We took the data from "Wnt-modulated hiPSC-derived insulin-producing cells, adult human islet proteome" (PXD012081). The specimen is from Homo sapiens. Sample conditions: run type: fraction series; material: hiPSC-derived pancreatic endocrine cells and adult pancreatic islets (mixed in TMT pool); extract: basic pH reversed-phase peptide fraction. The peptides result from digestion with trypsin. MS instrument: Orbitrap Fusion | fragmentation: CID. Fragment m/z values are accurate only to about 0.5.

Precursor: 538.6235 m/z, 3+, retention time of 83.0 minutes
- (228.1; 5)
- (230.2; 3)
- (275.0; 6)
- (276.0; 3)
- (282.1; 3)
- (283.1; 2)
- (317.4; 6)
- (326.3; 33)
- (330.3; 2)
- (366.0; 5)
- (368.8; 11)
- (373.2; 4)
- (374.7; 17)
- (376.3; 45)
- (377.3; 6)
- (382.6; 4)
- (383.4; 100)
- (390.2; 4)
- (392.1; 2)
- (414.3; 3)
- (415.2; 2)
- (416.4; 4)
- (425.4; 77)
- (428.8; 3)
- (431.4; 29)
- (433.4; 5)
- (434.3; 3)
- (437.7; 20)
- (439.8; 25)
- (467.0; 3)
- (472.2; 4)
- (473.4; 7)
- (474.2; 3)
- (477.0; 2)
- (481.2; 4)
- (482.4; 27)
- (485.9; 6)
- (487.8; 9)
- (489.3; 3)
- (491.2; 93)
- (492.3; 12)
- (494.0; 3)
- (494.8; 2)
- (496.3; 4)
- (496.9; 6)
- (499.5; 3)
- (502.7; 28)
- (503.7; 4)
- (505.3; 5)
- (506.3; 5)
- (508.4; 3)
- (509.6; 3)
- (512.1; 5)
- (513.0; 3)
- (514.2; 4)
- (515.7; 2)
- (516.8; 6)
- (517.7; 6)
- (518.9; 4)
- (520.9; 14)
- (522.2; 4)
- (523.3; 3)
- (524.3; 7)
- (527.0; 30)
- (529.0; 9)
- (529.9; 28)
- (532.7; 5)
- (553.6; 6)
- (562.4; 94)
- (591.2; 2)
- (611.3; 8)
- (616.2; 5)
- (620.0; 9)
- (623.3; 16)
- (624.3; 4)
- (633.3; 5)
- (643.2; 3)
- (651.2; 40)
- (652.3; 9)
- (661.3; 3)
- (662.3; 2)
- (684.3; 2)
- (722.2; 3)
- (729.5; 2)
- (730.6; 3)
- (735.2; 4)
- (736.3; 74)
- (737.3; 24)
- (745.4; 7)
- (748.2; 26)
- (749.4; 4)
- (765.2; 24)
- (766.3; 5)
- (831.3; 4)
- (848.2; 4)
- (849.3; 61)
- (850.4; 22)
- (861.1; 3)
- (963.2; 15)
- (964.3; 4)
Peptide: [TMT6plex]-TYELLNC[Carbamidomethyl]DK[TMT6plex]
Assignment confidence: very high
Molecular formula: C65[13C]8H118N14[15N]2O22S
Mass error: -3.1 ppm
Explained intensity: 66%
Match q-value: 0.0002
Protein match: Ribosomal RNA small subunit methyltransferase NEP1 (EMG1, Q92979)
Protein positions: 60-68
Species: Homo sapiens
Neutral mass: 1612.849 Da
Peak annotations: y4^2 383.4, b7^2 562.4, y2 491.2, b5^2 425.4, b4 736.3, b5 849.3, y1 376.3, y3 651.2, y3^2 326.3, b6^2 482.4, y4-NH3 748.2, y5^2 439.8, b4 iso1 737.3, y4 765.2, b5 iso1 850.4, b3 623.3, b6 963.2, y2 iso1 492.3, b4^2 368.8, b8^2 620.0, y3 iso1 652.3, y1 iso1 377.3, y4 iso1 766.3, b6 iso1 964.3, y4-NH3 iso1 749.4, b3 iso1 624.3